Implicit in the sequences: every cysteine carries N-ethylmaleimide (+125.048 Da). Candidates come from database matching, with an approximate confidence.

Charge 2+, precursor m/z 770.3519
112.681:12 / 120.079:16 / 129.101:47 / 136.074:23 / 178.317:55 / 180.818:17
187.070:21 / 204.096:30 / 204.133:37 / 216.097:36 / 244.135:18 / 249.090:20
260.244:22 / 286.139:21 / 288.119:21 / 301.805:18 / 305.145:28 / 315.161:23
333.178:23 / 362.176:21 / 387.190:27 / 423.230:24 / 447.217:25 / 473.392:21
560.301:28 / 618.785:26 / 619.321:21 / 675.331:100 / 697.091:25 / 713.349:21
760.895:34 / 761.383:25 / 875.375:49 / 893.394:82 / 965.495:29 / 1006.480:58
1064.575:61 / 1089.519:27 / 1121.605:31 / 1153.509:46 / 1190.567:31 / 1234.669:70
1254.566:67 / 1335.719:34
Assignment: DGITM[Oxidation]LW[Dioxidation]DLNEGK
Certainty: strong, 90%
Formula: C65H102N16O25S | Calculated mass: 1538.6923 Da | Mass error: -2.0 ppm | Explained intensity: 53% | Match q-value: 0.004 | Observed mass: 1538.689 Da
Annotation:
112.681:12 <unassigned> / 120.079:16 <unassigned> / 129.101:47 <y_1-H2O> / 136.074:23 <unassigned> / 178.317:55 <unassigned> / 180.818:17 <unassigned>
187.070:21 <internal-EG> / 204.096:30 <unassigned> / 204.133:37 <y_2> / 216.097:36 <unassigned> / 244.135:18 <unassigned> / 249.090:20 <internal-TM[Oxidation]>
260.244:22 <unassigned> / 286.139:21 <b_3> / 288.119:21 <unassigned> / 301.805:18 <unassigned> / 305.145:28 <unassigned> / 315.161:23 <y_3-H2O>
333.178:23 <y_3> / 362.176:21 <internal-ITM[Oxidation]> / 387.190:27 <b_4> / 423.230:24 <unassigned> / 447.217:25 <y_4> / 473.392:21 <unassigned>
560.301:28 <y_5> / 618.785:26 <y_10-H2O++> / 619.321:21 <unassigned> / 675.331:100 <y_6> / 697.091:25 <unassigned> / 713.349:21 <unassigned>
760.895:34 <unassigned> / 761.383:25 <unassigned> / 875.375:49 <y_7-H2O> / 893.394:82 <y_7> / 965.495:29 <unassigned> / 1006.480:58 <y_8>
1064.575:61 <unassigned> / 1089.519:27 <y_9-CH4SO> / 1121.605:31 <unassigned> / 1153.509:46 <y_9> / 1190.567:31 <y_10-CH4SO> / 1234.669:70 <unassigned>
1254.566:67 <y_10> / 1335.719:34 <unassigned>

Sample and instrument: Species in the dataset: Yarrowia lipolytica and Rhodotorula toruloides. Sample conditions: strain: IFO0880; material: cells; method: label-free data-dependent acquisition, Orbitrap Fusion Lumos. The peptides result from digestion with trypsin. These are HCD spectra.